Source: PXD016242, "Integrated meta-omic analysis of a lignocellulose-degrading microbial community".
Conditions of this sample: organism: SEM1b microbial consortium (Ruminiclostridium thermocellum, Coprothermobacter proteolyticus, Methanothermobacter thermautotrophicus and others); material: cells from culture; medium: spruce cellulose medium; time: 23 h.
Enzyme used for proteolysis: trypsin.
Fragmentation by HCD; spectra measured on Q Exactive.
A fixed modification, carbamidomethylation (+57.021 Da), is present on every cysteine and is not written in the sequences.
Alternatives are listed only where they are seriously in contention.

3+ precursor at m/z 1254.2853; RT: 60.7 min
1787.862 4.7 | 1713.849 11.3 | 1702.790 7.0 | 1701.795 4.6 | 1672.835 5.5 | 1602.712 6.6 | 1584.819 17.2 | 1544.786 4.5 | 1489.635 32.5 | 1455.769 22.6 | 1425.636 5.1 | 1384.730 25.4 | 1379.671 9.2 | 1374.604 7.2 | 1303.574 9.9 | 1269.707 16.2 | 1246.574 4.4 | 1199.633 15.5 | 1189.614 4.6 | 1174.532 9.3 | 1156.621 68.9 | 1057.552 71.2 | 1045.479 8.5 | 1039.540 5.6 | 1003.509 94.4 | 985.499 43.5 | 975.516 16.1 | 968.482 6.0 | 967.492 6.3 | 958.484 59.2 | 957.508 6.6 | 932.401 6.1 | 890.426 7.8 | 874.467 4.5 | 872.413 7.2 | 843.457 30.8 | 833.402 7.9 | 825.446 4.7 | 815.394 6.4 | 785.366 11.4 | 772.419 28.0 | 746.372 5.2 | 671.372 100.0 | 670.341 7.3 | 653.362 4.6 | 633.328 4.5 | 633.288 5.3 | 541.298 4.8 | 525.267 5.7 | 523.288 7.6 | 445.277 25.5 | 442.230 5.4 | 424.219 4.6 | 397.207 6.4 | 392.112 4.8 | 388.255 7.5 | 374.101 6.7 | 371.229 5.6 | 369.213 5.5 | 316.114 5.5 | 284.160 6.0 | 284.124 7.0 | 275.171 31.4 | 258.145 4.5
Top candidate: EKLFDEAGIPVSGTVEDM(ox)LEEADIVVDATPEGIGAK
Estimated probability: 0.99
Alternative assignments: none close
Modified residues: oxidation on M18
Monoisotopic mass: 3759.8288 Da
Precursor error: +1.4 ppm
Share of listed intensity explained: 82%
Backbone bonds with an ion: 23 of 35
From protein: Glyceraldehyde-3-phosphate dehydrogenase (gap, A0A7J4MUU4)
Position in protein: 58-93
Matched peaks:
y_7 671.372
b_9 1003.509
y_11 1057.552
y_12 1156.621
y_10 958.484
b_9-18 985.499
y_3 275.171
y_9 843.457
y_8 772.419
y_5 445.277
y_14 1384.730
y_15 1455.769
y_16 1584.819
y_13 1269.707
a_9 975.516
b_11 1199.633
y_17 1713.849
y_27(2+) 1379.671
b_7 833.402
b_8 890.426
y_4 388.255
b_8-18 872.413
PEG internal 284.124
EDM(ox)-18 internal 374.101
b_7-18 815.394
PEGI internal 397.207
PVS internal 284.160
PEGIGA internal 525.267
y_11-18 1039.540
b_3 371.229
b_16 1672.835
DEA internal 316.114
PVSGT internal 442.230
PVSGTV internal 541.298
EDM(ox) internal 392.112
b_17 1787.862
y_9-18 825.446
y_7-18 653.362
b_5 633.328
b_2 258.145
b_23(2+) 1246.574